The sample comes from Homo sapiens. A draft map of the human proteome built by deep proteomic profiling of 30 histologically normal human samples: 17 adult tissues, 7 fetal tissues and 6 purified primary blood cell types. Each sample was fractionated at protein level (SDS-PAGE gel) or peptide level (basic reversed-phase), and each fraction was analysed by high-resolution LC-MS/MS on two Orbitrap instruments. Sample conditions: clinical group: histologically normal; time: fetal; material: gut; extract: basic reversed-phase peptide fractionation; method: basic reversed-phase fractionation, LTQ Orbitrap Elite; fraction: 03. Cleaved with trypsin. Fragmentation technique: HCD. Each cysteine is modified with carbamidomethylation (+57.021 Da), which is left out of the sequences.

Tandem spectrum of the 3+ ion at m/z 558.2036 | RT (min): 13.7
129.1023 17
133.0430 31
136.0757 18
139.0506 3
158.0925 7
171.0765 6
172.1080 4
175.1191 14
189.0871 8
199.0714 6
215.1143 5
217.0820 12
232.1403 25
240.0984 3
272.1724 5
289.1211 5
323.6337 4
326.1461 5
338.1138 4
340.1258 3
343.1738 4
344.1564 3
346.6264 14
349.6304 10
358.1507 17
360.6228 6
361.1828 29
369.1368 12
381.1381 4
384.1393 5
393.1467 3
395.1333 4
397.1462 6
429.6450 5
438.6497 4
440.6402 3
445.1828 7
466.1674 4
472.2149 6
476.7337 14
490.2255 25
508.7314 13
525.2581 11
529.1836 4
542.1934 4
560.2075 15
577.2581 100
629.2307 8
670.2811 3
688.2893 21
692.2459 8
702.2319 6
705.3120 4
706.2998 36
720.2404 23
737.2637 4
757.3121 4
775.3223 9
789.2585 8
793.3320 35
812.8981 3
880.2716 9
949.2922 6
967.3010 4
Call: YGHSDCCSQ[+0.9840]SEEGR
Chance of being right: 0.99
Modifications: deamidation on Q9
Matched intensity: 72%
Organism: Homo sapiens
Precursor neutral mass: 1671.589 Da
Explained peaks: y(1) 175.1191, y(2) 232.1403, y(3) 361.1828, y(4) 490.2255, y(5) 577.2581, y(6) 706.2998, y(7) 793.3320, b(3) 358.1507, b(4) 445.1828, b(5) 560.2075, b(6) 720.2404, b(6)++ 360.6228, b(7) 880.2716, b(7)++ 440.6402, b(8) 967.3010, y(1)-NH3 158.0925, y(2)-NH3 215.1143, y(3)-H2O 343.1738, y(3)-NH3 344.1564, y(4)-H2O 472.2149, y(6)-H2O 688.2893, y(7)-H2O 775.3223, b(5)-H2O 542.1934, b(6)-H2O 702.2319, b(8)-H2O 949.2922, a(6) 692.2459, int. SQ[+0.9840]-CO 189.0871, int. SQ[+0.9840]-H2O 199.0714, int. SQ[+0.9840] 217.0820, int. HSD 340.1258, int. GHSD 397.1462, immonium C(cam) 133.0430, immonium Y 136.0757